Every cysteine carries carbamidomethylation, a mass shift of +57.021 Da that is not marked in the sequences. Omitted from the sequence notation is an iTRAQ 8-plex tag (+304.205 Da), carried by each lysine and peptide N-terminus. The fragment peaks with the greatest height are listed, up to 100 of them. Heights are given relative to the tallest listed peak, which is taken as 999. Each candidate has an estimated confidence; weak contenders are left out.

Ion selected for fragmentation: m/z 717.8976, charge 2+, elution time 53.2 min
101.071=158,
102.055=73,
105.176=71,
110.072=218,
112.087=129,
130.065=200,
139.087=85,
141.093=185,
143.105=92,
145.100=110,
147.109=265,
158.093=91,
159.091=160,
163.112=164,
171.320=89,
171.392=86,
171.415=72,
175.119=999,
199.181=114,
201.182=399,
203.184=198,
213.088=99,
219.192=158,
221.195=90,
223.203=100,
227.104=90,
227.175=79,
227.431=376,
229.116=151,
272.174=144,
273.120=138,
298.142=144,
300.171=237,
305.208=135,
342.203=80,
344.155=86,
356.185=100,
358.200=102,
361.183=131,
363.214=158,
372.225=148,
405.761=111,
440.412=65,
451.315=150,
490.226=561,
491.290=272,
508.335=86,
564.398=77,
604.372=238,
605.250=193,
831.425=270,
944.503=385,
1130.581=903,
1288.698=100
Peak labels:
175.119	y1
361.183	y3
490.226	y4
605.250	y5
831.425	y7
944.503	y8
491.290	b1
604.372	b2
158.093	y1-NH3
273.120	y2-NH3
344.155	y3-NH3
342.203	int(ILD)
102.055	imm. E
112.087	imm. R-NH3
159.091	imm. W
Top candidate: WLILDEADR
Conf.: 99%
Elemental formula: C58[13C]7H103N16[15N]O19; Precursor error: -1.0 ppm; Explained intensity: 38%; Observed mass: 1433.781 Da; Order not fixed by the main ion series: A7-D8

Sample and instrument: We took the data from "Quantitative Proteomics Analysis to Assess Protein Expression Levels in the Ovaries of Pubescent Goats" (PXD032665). The sample is from Capra hircus. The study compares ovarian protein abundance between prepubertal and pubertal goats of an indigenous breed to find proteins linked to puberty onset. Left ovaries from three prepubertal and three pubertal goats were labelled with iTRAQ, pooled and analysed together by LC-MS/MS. Sample details: strain: Anhui white goat; material: ovary; itraq mix: prepubertal and pubertal ovaries. The proteins had been digested by trypsin. Tandem mass spectra were obtained on Q Exactive HF.